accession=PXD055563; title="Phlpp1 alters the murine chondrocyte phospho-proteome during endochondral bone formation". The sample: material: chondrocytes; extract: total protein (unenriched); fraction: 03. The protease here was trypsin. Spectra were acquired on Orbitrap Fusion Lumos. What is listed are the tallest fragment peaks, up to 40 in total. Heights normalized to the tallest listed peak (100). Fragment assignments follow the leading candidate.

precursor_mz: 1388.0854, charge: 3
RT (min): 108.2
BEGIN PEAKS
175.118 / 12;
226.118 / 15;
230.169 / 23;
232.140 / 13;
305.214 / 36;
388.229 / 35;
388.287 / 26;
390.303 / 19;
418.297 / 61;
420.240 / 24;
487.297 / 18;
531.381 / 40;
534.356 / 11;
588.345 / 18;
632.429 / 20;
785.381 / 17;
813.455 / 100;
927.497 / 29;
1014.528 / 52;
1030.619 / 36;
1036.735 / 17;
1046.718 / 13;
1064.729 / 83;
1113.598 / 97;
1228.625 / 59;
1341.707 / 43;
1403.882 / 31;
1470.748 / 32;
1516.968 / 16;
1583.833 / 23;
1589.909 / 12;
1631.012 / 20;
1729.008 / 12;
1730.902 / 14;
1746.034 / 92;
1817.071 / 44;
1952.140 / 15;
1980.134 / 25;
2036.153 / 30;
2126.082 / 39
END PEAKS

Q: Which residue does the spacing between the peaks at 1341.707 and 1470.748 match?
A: A difference of 129.041 is observed; it matches glutamate (E), residue mass 129.043.

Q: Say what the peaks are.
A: 175.118 y(1)+ +R, 232.140 y(2)+ +G, 388.229 y(4)+ +GV, 487.297 y(5)+ +V, 588.345 y(6)+ +T, 813.455 y(8)+ +PQ, 927.497 y(9)+ +N, 1014.528 y(10)+ +S, 1113.598 y(11)+ +V, 1228.625 y(12)+ +D, 1341.707 y(13)+ +I, 1470.748 y(14)+ +E, 1583.833 y(15)+ +L, 1730.902 y(16)+ +F, 2126.082 y(20)+, 418.297 b(1)+ +[TMTpro]-L, 531.381 b(2)+ +I, 632.429 b(3)+ +T, 1064.729 b(4)+ +K[TMTpro], 1403.882 b(7)+ +PQN, 1516.968 b(8)+ +L, 1631.012 b(9)+ +N, 1746.034 b(10)+ +D, 1817.071 b(11)+ +A, 1980.134 b(12)+ +Y, 1046.718 b(4)-H2O+, 1729.008 b(10)-NH3+, 390.303 a(1)+, 1036.735 a(4)+, 1952.140 a(12)+, 226.118 int PQ, 534.356 int TK[TMTpro], 305.214 intact tag

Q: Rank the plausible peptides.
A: [TMTpro]-LITK[TMTpro]PQNLNDAYGPPSNFLEIDVSNPQTVGVGR
Match confidence: near certain
Competing matches: -